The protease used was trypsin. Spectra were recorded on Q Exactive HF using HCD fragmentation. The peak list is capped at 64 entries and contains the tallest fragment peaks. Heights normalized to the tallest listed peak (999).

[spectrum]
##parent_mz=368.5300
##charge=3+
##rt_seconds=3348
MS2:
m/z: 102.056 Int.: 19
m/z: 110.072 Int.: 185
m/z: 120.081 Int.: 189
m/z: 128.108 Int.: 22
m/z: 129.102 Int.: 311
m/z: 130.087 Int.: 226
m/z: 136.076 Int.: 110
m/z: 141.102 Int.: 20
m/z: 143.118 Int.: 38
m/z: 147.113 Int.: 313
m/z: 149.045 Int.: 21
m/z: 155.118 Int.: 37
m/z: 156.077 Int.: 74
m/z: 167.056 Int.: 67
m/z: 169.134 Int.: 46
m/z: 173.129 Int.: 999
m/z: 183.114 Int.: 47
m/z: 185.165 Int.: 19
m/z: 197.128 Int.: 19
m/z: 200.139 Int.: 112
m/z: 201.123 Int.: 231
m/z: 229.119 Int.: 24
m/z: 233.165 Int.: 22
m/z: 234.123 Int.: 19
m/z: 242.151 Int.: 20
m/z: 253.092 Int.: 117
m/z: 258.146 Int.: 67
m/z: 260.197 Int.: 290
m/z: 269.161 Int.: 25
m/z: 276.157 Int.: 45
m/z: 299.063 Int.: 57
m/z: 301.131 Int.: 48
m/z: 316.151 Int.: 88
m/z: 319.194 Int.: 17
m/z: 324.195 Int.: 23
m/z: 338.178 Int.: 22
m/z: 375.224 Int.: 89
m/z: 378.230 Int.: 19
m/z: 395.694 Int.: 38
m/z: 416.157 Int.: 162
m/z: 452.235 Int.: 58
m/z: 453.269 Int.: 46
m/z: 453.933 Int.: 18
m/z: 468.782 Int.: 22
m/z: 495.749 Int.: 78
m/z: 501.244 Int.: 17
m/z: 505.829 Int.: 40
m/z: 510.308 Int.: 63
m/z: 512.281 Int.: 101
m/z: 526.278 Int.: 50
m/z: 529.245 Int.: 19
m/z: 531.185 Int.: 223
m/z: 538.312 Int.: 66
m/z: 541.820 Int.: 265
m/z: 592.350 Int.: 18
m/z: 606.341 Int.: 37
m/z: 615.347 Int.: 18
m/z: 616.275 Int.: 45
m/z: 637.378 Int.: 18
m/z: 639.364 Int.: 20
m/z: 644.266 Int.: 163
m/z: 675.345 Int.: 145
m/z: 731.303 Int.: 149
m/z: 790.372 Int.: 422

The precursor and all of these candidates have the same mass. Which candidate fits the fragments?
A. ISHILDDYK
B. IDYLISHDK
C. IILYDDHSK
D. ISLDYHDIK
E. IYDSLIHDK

D. Matched fragment ions of the b and y series: 5 for A, 3 for B, 3 for C, 11 for D and 3 for E.

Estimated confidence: 99%
Annotated peaks: 173.129 is a2+ | 790.372 is y6+ | 147.113 is y1+ | 129.102 is y1-H2O+ | 260.197 is y2+ | 201.123 is b2+ | 130.087 is y1-NH3+ | 531.185 is internal DYHD | 110.072 is imm(H) | 416.157 is internal DYH | 675.345 is y5+ | 253.092 is internal HD | 136.076 is imm(Y) | 512.281 is y4+ | 375.224 is y3+ | 316.151 is internal SLD | 495.749 is y8++ | 452.235 is y7++ | 301.131 is internal YH | 183.114 is b2-H2O+ | 395.694 is y6++ | 229.119 is internal LD | 338.178 is y5++ | 529.245 is internal LDYH